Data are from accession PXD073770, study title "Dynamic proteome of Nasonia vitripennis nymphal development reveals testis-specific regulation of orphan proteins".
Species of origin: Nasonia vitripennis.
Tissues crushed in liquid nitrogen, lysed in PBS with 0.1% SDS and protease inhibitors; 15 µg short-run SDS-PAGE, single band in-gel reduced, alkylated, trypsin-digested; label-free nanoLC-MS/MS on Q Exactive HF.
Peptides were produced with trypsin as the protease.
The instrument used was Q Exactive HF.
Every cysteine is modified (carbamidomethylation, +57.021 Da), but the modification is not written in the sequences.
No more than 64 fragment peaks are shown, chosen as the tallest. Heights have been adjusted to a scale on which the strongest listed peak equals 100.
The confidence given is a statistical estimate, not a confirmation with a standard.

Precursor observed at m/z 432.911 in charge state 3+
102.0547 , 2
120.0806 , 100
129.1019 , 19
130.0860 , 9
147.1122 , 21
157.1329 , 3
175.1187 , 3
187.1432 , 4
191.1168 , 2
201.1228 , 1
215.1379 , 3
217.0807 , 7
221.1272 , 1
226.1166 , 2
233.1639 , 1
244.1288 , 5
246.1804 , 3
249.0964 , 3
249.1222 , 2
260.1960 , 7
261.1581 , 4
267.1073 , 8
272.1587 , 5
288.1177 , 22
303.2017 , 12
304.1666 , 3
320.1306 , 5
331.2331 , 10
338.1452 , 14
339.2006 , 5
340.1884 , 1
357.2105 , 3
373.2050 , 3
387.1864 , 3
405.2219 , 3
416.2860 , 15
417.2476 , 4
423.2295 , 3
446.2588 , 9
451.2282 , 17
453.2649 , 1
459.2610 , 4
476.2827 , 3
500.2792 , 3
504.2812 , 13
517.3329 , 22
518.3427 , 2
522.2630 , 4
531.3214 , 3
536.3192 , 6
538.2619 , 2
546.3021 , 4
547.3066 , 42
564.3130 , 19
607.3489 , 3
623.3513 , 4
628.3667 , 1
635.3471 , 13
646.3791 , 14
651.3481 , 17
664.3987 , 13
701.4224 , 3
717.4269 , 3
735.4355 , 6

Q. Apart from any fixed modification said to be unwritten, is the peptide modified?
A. The answer is no.

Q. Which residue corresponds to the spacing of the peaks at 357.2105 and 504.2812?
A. The spacing comes out at 147.0707. That corresponds to phenylalanine (F), residue mass 147.0684.

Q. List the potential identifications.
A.
  DKLFFVTDAIK | 0.99

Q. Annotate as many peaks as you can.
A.
147.1122	y1
260.1960	y2
331.2331	y3
446.2588	y4
547.3066	y5
646.3791	y6
244.1288	b2
357.2105	b3
504.2812	b4
651.3481	b5
129.1019	y1-H2O
130.0860	y1-NH3
628.3667	y6-H2O
226.1166	b2-H2O
339.2006	b3-H2O
340.1884	b3-NH3
476.2827	a4
623.3513	a5
201.1228	internal VT
217.0807	internal TD
233.1639	internal LF-CO
261.1581	internal LF
288.1177	internal TDA
387.1864	internal VTDA
536.3192	internal KLFF
120.0806	imm. F
Looks chimeric with: EHALLAFTLGVK (3+, m/z 433.59): y2 246.1804, b2 267.1073, y3 303.2017, b3 338.1452, y4 416.2860, b4 451.2282, y5 517.3329, b5 564.3130, b6 635.3471, y6 664.3987, y7 735.4355